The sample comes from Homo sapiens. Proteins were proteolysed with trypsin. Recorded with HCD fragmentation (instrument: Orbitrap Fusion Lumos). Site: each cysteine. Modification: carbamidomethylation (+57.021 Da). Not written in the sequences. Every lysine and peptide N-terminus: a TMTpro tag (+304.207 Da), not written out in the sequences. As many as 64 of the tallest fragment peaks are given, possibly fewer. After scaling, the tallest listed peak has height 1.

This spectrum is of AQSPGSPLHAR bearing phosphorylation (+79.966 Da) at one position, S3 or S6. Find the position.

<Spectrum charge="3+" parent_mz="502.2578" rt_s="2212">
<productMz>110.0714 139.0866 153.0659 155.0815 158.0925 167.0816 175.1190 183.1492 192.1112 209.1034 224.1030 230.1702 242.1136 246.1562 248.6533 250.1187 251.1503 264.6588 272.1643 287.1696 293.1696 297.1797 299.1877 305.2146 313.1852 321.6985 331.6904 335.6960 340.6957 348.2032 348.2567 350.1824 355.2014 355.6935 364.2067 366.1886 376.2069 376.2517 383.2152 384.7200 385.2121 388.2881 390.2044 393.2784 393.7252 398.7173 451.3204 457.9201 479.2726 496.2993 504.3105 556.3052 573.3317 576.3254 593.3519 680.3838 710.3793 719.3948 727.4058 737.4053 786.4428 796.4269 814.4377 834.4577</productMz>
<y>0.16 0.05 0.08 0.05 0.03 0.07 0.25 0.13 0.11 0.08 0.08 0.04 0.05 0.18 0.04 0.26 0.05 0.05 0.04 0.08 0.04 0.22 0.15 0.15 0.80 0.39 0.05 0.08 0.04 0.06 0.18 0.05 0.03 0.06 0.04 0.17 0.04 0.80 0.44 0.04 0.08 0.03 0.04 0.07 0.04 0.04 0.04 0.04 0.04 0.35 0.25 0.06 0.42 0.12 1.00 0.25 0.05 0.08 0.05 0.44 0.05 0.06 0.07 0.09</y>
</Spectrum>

The peptide is AQS(ph)PGSPLHAR; the site is S3. The assignment to S3 agrees with y6 at 680.3838, y7 at 737.4053 and y8 at 834.4577, while the assignment to S6 does not.

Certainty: high, 99%
Assigned peaks:
- 175.1190: y1 +R
- 246.1562: y2 +A
- 383.2152: y3 +H
- 192.1112: y3^2
- 496.2993: y4 +L
- 248.6533: y4^2
- 593.3519: y5 +P
- 297.1797: y5^2
- 680.3838: y6 +S
- 340.6957: y6^2
- 737.4053: y7 +G
- 834.4577: y8 +P
- 376.2517: b1 +A
- 504.3105: b2 +Q
- 158.0925: y1-17
- 366.1886: y3-17
- 479.2726: y4-17
- 576.3254: y5-17
- 331.6904: y6-18^2
- 719.3948: y7-18
- 573.3317: b3-98
- 727.4058: b5-98
- 814.4377: b6-98
- 348.2567: a1
- 155.0815: int(PG)
- 209.1034: int(HA)
- 224.1030: int(PGS-18)
- 242.1136: int(PGS)
- 251.1503: int(LH)
- 348.2032: int(PLH)
- 110.0714: immonium H
- 305.2146: tag ion